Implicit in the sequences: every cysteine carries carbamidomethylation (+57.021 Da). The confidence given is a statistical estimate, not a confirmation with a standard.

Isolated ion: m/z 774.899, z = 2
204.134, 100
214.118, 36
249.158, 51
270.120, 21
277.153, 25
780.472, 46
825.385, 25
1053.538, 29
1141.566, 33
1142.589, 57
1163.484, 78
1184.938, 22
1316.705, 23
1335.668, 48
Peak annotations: 204.134 [y2], 214.118 [b2], 825.385 [y7], 1053.538 [b10], 1335.668 [y12]
Matches:
* VNPADKVLESEYGK (0.90)
PTMs: none
Formula: C68H109N17O24
Calculated mass: 1547.7831 Da
Measured neutral mass: 1547.783 Da

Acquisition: Species listed for the study: Synechococcus sp. and Picosynechococcus sp. PCC 7002. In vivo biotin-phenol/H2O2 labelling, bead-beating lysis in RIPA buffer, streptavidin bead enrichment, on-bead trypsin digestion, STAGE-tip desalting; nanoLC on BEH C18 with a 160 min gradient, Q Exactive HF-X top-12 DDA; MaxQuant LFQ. Recorded for this sample: strain: PCC 7002; material: cells; medium: A+ medium, 37 °C, continuous light; treatment: biotin-phenol 2.5 mM 30 min then H2O2 10 mM 1 min (APEX2 labelling); extract: streptavidin enrichment of biotinylated proteins, on-bead trypsin digest. Protein digestion was performed with trypsin. Instrument: Q Exactive HF-X. Fragment peaks have been charge-reduced to 1+ wherever their charge could be determined.